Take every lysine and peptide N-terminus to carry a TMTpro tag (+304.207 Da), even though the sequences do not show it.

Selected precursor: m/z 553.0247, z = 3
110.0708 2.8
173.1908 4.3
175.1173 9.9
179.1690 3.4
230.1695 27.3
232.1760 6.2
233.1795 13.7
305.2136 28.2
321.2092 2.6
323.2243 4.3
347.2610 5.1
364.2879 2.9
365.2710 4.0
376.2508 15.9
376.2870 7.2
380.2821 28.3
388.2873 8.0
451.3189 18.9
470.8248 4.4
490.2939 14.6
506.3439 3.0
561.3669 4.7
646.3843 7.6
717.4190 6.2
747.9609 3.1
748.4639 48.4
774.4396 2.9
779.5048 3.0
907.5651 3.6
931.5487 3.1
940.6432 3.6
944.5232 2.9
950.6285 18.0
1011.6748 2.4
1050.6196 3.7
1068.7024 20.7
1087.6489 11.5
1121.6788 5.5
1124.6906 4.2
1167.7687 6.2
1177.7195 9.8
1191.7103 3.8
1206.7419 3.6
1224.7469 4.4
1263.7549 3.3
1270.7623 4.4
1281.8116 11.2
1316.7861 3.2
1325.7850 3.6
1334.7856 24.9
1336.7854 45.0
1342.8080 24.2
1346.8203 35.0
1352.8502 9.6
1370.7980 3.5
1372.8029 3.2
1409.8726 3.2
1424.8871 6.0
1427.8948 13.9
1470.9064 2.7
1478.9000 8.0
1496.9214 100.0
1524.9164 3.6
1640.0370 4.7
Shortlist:
1. ANVGAGKK (0.99)
Formula: C55[13C]21H132N14[15N]6O19
Error: +1.1 ppm
Share of listed intensity explained: 22%
Cleavages seen: 7 of 7
Protein match: Small ribosomal subunit protein eS24 (Rps24, P62849)
Taxon: Mus musculus
Measured neutral mass: 1656.052 Da
Peak annotations:
m/z 305.2136: whole tag
m/z 376.2508: b1
m/z 451.3189: y1
m/z 470.8248: y3(2+)
m/z 490.2939: b2
m/z 506.3439: y4(2+)
m/z 561.3669: a3
m/z 646.3843: b4
m/z 717.4190: b5
m/z 774.4396: b6
m/z 940.6432: y3
m/z 1011.6748: y4
m/z 1068.7024: y5
m/z 1167.7687: y6
m/z 1206.7419: b7
m/z 1281.8116: y7

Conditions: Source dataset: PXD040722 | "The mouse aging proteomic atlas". The sample is from Mus musculus. Sample details: strain: C57BL/6J; genotype: wild type; mixed in run: ages 6, 15, 24 and 30 months. The proteins underwent trypsin digestion. Mass spectrometer: Orbitrap Fusion Lumos.